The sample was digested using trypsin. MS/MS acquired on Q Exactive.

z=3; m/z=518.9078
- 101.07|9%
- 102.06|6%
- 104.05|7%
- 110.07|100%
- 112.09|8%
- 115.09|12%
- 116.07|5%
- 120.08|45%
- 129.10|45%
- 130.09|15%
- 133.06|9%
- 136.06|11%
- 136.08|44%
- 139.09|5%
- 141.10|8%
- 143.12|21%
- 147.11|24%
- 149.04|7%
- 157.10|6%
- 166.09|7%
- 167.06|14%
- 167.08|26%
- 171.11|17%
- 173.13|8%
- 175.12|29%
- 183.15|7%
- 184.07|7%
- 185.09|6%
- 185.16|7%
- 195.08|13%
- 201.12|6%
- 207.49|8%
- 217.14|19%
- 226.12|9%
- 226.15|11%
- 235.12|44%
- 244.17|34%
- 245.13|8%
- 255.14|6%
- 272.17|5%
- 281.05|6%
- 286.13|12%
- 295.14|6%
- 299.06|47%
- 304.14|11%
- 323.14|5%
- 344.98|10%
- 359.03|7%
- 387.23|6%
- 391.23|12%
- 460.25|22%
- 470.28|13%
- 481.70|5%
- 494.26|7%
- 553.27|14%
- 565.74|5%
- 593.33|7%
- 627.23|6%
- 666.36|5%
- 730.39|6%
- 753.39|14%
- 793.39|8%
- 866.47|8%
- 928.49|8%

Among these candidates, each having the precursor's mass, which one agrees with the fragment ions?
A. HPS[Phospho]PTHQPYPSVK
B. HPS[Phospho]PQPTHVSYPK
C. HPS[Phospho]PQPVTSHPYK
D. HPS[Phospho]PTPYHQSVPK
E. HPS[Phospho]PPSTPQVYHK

B fits best. The number of matched b and y ions is 4 for A, 9 for B, 4 for C, 3 for D and 2 for E.

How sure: almost certain
Peak annotations:
110.07,H immonium
129.10,y1-H2O
136.08,Y immonium
235.12,b2
244.17,y2
147.11,y1
130.09,y1-NH3
304.14,b3-H3PO4
226.15,y2-H2O
101.07,Q immonium
928.49,y8
494.26,y4
593.33,y5
627.23,b5
730.39,y6
565.74,b10-H2O 2+
481.70,b8 2+